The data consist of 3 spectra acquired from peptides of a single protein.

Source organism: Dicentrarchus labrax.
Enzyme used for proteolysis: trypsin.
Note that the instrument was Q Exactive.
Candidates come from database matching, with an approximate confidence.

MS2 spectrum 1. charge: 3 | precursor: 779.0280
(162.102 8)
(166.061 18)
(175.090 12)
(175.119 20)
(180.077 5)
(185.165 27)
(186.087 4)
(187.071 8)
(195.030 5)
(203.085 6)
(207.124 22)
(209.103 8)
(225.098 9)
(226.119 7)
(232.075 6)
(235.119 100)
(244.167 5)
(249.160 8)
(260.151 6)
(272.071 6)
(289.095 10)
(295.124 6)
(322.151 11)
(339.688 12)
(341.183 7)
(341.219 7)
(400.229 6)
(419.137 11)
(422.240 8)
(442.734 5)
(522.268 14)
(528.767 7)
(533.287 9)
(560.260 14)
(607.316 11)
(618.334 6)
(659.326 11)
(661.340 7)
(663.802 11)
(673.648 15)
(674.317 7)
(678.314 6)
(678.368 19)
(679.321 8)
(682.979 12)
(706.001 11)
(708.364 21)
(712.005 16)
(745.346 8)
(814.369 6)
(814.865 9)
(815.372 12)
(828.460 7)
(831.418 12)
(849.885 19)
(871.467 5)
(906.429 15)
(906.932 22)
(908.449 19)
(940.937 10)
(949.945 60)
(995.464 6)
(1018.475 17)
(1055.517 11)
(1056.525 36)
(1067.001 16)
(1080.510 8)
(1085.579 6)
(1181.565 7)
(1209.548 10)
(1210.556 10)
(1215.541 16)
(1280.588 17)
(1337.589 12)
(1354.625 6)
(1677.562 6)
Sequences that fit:
1) MAPHSLAC[Carbamidomethyl]ISSSNWDRPYSR | 99%
Peak labels: 175.090 is a2, 175.119 is y1, 203.085 is b2, 322.151 is int. PHS, 339.688 is y5++, 522.268 is y4, 661.340 is y5-NH3, 678.368 is y5, 679.321 is y17+++, 814.369 is y13++, 814.865 is y13++ isotope, 815.372 is y13++ 2nd isotope, 849.885 is y14++, 906.429 is y15++, 906.932 is y15++ isotope, 940.937 is y16-H2O++, 949.945 is y16++, 1018.475 is y17++, 1067.001 is y18++, 1337.589 is y11-NH3, 1354.625 is y11

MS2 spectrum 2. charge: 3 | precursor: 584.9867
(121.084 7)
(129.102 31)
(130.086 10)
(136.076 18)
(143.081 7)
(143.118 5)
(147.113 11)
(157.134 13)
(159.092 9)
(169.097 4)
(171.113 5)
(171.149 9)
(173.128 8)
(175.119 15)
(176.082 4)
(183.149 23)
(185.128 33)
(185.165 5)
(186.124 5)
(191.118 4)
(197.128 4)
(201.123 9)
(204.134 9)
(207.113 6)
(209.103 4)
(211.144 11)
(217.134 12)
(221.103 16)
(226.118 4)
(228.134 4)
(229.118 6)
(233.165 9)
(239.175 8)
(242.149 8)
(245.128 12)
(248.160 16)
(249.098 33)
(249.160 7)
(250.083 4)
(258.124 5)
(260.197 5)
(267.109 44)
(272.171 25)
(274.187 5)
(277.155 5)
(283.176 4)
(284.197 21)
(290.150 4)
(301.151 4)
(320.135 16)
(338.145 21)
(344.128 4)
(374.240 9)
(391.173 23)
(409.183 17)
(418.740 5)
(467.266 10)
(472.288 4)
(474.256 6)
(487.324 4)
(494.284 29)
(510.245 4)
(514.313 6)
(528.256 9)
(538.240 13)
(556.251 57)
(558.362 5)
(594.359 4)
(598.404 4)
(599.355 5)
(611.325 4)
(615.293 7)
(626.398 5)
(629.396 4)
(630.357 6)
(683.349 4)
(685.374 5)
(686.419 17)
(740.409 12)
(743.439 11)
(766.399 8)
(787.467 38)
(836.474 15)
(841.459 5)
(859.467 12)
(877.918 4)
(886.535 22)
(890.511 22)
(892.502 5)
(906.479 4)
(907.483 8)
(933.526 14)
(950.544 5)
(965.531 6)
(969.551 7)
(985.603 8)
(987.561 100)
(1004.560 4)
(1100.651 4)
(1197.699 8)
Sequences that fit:
1) EHAAFPLPFIRPETK | 99%
Peak labels: 129.102 is y1-H2O, 130.086 is y1-NH3, 143.081 is int. AA, 147.113 is y1, 183.149 is int. PL-CO, 209.103 is int. HA, 211.144 is int. PL, 217.134 is int. FP-CO, 229.118 is y4-NH3++, 245.128 is int. FP, 248.160 is y2, 249.098 is b2-H2O, 267.109 is b2, 290.150 is int. AAF, 320.135 is b3-H2O, 338.145 is b3, 391.173 is b4-H2O, 409.183 is b4, 474.256 is y4, 494.284 is y8++, 514.313 is int. PFIR, 528.256 is a5, 538.240 is b5-H2O, 556.251 is b5, 599.355 is y10++, 630.357 is y5, 740.409 is int. PFIRPE, 743.439 is y6, 890.511 is y7, 969.551 is y8-H2O, 987.561 is y8, 1100.651 is y9, 1197.699 is y10

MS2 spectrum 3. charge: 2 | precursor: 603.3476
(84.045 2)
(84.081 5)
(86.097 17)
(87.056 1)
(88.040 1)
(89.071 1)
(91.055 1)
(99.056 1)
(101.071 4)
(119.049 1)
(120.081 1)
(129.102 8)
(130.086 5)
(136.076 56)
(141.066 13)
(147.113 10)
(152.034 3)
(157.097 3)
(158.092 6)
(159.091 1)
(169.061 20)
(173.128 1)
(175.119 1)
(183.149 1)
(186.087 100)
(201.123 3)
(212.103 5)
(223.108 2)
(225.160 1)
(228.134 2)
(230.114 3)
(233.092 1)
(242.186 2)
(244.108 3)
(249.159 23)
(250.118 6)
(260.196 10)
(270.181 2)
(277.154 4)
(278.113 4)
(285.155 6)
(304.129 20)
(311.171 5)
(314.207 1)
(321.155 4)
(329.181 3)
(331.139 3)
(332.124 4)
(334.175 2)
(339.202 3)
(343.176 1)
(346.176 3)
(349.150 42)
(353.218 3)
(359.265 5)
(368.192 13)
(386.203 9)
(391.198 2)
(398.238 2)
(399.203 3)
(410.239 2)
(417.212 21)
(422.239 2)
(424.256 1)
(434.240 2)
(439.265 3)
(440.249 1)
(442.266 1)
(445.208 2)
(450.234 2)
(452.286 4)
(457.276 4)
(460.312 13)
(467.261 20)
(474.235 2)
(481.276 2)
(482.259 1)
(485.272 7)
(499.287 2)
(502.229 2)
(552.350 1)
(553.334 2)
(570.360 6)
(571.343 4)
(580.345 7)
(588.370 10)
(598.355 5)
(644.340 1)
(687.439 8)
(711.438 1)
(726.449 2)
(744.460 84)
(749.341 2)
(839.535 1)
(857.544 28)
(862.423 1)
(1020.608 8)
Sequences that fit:
1) ANYIGVQTVLK | 99%
Peak labels: 84.045 is Q-NH3 immonium, 84.081 is K-NH3 immonium, 86.097 is L/I immonium, 87.056 is N immonium, 101.071 is Q immonium, 129.102 is y1-H2O, 130.086 is y1-NH3, 136.076 is Y immonium, 147.113 is y1, 157.097 is int. GV, 158.092 is a2, 169.061 is b2-NH3, 173.128 is int. TV-CO, 186.087 is b2, 201.123 is int. TV, 212.103 is int. QT-H2O, 228.134 is int. VQ, 230.114 is int. QT, 242.186 is y2-H2O, 249.159 is int. YI-CO, 250.118 is int. NY-CO, 260.196 is y2, 270.181 is int. IGV, 277.154 is int. YI, 278.113 is int. NY, 285.155 is int. GVQ, 311.171 is int. VQT-H2O, 314.207 is int. TVL, 321.155 is a3, 329.181 is int. VQT, 331.139 is b3-H2O, 332.124 is b3-NH3, 334.175 is int. YIG, 349.150 is b3, 359.265 is y3, 386.203 is int. GVQT, 391.198 is int. NYI, 398.238 is int. IGVQ, 442.266 is int. QTVL, 445.208 is b4-NH3, 460.312 is y4, 502.229 is b5-NH3, 570.360 is y5-H2O, 571.343 is y5-NH3, 588.370 is y5, 687.439 is y6, 726.449 is y7-H2O, 744.460 is y7, 839.535 is y8-H2O, 857.544 is y8, 1020.608 is y9

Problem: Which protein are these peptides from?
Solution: Glycine cleavage system P protein (gldc, A0A8C4I757).

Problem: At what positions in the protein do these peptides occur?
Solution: ANYIGVQTVLK (248-258), MAPHSLACISSSNWDRPYSR (958-977), EHAAFPLPFIRPETK (978-992).

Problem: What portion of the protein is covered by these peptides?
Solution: In residues: 46 of 1030, or 4%.